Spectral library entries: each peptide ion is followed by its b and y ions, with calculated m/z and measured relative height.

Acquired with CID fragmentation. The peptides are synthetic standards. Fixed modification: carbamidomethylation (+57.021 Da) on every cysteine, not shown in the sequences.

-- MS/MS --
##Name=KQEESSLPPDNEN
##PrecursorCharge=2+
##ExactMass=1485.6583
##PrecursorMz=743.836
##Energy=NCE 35
ProductMz | norm. int. | ion
:-: | :-: | :-:
685.279 | 100 | y6
802.394 | 99 | b7
677.810 | 4 | b12++
899.447 | 3 | b8
588.226 | 3 | y5
798.363 | 2 | y7
689.310 | 2 | b6
972.427 | 2 | y9
515.246 | 2 | b4
1111.527 | 1 | b10
602.278 | 1 | b5
885.395 | 1 | y8
1225.570 | 1 | b11
1101.469 | 1 | y10
376.146 | 1 | y3
1230.512 | 1 | y11
386.203 | 1 | b3
613.288 | 1 | b11++
996.500 | 1 | b9
1354.612 | 1 | b12
262.103 | 1 | y2
491.173 | 1 | y4
257.161 | 1 | b2
1358.571 | 1 | y12
556.267 | 1 | b10++
345.159 | 1 | b6++
401.701 | 1 | b7++
450.227 | 1 | b8++

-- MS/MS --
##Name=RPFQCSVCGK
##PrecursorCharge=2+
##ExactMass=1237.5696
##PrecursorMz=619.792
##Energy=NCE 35
ProductMz | norm. int. | ion
:-: | :-: | :-:
875.419 | 100 | b7
364.165 | 60 | y3
1035.450 | 55 | b8
1092.471 | 38 | b9
529.288 | 19 | b4
1082.476 | 19 | y9
776.351 | 19 | b6
541.742 | 16 | y9++
204.134 | 15 | y2
550.265 | 14 | y5
546.739 | 13 | b9++
518.229 | 13 | b8++
710.296 | 12 | y6
689.319 | 11 | b5
463.233 | 11 | y4
838.355 | 9 | y7
985.423 | 9 | y8
254.161 | 8 | b2
438.213 | 6 | b7++
401.230 | 5 | b3
388.679 | 3 | b6++
493.215 | 3 | y8++
345.163 | 2 | b5++
419.681 | 2 | y7++
355.652 | 2 | y6++
275.636 | 1 | y5++

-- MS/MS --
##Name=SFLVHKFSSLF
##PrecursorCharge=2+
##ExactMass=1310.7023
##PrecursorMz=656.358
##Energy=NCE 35
ProductMz | norm. int. | ion
:-: | :-: | :-:
865.457 | 100 | y7
573.819 | 68 | b10++
348.192 | 56 | b3
539.308 | 47 | y9++
728.398 | 36 | y6
964.525 | 35 | y8
235.108 | 27 | b2
584.319 | 25 | b5
482.766 | 19 | y8++
946.515 | 16 | b8
447.260 | 16 | b4
433.232 | 13 | y7++
859.482 | 11 | b7
712.414 | 10 | b6
600.303 | 10 | y5
1077.609 | 8 | y9
1033.547 | 6 | b9
279.170 | 5 | y2
473.761 | 4 | b8++
517.277 | 4 | b9++
1146.631 | 4 | b10
366.202 | 3 | y3
430.245 | 2 | b7++
453.234 | 2 | y4

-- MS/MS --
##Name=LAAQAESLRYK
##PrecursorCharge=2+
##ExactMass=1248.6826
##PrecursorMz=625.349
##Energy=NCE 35
ProductMz | norm. int. | ion
:-: | :-: | :-:
533.288 | 100 | y9++
866.473 | 66 | y7
795.436 | 46 | y6
568.807 | 44 | y10++
666.393 | 40 | y5
940.521 | 21 | b9
466.277 | 19 | y3
497.769 | 18 | y8++
579.361 | 15 | y4
1065.569 | 11 | y9
994.532 | 11 | y8
310.176 | 10 | y2
1103.584 | 9 | b10
384.224 | 8 | b4
185.128 | 6 | b2
470.764 | 6 | b9++
256.166 | 5 | b3
584.304 | 5 | b6
455.261 | 4 | b5
433.740 | 3 | y7++
671.336 | 2 | b7
1136.606 | 2 | y10
784.420 | 1 | b8
398.222 | 1 | y6++
333.700 | 1 | y5++